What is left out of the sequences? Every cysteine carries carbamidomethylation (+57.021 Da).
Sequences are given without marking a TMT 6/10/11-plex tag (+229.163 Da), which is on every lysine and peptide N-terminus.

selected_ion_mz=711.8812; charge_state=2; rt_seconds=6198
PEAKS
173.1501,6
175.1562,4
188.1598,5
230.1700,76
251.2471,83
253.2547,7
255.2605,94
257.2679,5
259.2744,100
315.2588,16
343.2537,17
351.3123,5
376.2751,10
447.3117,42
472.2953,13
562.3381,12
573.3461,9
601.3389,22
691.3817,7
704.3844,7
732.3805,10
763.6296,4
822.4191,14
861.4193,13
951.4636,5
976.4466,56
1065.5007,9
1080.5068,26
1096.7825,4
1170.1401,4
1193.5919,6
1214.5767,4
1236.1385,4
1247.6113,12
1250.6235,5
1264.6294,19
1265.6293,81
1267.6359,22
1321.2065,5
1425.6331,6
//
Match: IEEMEDAK
Match probability: 0.99
Mods: only the fixed ones | Calculated mass: 1421.7478 Da | Matched intensity: 42% | Protein match: Tektin (MGAL_10B089700, A0A8B6FPY5) | Species: Mytilus galloprovincialis | Stretches of unproven order: none
Annotation: 230.1700 intact tag; 976.4466 b(6); 447.3117 y(2); 1080.5068 y(7); 601.3389 b(3); 343.2537 b(1); 315.2588 a(1); 822.4191 y(5); 861.4193 b(5); 472.2953 b(2); 562.3381 y(3); 376.2751 y(1); 732.3805 b(4); 573.3461 a(3); 704.3844 a(4); 691.3817 y(4); 951.4636 y(6)

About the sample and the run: The sample originates from Mytilus galloprovincialis. The sample: run type: fraction series; material: gills; mixed conditions: control, solvent control (acetone) and TDCPP 10 µg/L at 7 and 28 days; extract: high pH reversed-phase peptide fraction; fraction: fraction 1. Proteolysis: trypsin. MS/MS acquired on LTQ Orbitrap Elite.